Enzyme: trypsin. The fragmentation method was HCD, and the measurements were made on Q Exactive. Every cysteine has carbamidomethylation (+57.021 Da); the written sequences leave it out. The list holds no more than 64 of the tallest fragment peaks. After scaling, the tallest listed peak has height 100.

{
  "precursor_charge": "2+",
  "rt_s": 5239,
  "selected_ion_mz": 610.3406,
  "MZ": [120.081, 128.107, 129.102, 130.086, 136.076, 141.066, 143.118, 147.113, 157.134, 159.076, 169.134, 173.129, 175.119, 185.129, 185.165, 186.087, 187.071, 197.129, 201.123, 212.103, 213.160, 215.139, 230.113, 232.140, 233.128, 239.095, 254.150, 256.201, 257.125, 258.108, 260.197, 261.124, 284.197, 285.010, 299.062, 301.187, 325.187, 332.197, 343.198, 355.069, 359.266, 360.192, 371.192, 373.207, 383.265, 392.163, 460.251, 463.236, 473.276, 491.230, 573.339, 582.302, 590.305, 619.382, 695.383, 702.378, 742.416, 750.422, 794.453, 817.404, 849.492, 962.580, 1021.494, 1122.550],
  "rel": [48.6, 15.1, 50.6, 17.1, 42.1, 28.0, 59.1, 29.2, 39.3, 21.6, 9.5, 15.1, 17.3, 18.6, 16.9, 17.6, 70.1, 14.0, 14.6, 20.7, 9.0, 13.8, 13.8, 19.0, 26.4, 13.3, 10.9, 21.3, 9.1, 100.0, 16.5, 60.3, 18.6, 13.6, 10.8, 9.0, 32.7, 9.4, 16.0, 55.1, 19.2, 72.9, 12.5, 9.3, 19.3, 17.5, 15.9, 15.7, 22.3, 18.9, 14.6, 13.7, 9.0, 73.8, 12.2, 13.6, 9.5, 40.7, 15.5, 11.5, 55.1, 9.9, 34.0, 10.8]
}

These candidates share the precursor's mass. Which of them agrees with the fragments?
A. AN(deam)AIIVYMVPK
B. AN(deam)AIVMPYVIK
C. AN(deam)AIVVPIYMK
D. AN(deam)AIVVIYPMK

B, i.e. AN(deam)AIVMPYVIK. A count of matched b and y ions gives 6 for A, 10 for B, 7 for C and 7 for D.

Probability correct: 0.99
Explained peaks:
mz,ion
147.113,y1 +K
260.197,y2 +I
359.266,y3 +V
619.382,y5 +PY
750.422,y6 +M
849.492,y7 +V
962.580,y8 +I
187.071,b2 +AN(deam)
258.108,b3 +A
371.192,b4 +I
129.102,y1-H2O
130.086,y1-NH3
473.276,y8-NH3++
159.076,a2
230.113,a3
343.198,a4
284.197,internal AIV
360.192,internal PYV
392.163,internal MPY
491.230,internal VMPY
136.076,imm(Y)